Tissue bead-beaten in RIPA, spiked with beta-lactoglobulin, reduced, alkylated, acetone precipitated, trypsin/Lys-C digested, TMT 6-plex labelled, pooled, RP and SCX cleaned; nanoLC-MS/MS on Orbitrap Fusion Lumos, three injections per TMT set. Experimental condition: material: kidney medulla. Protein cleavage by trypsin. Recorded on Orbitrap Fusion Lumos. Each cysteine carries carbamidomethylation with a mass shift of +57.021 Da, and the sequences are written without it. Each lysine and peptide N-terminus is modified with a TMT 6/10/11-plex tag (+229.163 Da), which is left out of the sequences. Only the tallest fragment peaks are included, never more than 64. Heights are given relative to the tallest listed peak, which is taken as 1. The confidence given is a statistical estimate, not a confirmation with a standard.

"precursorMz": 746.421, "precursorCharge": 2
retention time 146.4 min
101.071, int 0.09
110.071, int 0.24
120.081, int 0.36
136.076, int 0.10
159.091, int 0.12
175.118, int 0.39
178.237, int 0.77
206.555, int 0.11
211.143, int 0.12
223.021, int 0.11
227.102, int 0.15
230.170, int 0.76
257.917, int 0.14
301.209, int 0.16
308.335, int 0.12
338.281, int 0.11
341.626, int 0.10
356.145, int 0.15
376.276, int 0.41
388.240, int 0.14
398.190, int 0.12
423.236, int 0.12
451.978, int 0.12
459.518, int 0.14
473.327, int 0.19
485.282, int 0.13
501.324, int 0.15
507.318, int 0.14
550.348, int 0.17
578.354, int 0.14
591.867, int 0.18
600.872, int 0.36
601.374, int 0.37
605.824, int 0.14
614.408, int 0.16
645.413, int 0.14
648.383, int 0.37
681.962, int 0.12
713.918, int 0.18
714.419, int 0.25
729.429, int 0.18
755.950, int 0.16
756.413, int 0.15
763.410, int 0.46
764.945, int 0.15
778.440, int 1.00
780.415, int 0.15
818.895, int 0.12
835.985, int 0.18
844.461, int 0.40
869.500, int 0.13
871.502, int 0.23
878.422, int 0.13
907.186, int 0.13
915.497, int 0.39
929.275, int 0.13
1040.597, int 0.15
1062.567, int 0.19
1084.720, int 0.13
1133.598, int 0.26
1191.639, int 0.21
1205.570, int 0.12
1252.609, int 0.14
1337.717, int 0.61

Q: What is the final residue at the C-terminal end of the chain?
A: Residue: arginine (R).

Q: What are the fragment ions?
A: 175.118 is y1 +R, 648.383 is y6, 763.410 is y7 +D, 1191.639 is y11, 301.209 is b1 +A, 388.240 is b2 +S, 501.324 is b3 +L, 614.408 is b4 +I, 729.429 is b5 +D, 844.461 is b6 +D, 915.497 is b7 +A, 1062.567 is b8 +F, 1133.598 is b9 +A, 473.327 is a3, 120.081 is Imm-F, 230.170 is whole tag

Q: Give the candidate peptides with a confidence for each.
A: ASLIDDAFALAR 0.99

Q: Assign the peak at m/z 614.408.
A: The annotation at m/z 614.408 is b4, which stands for the first 4 residues (ASLI), charge 1+.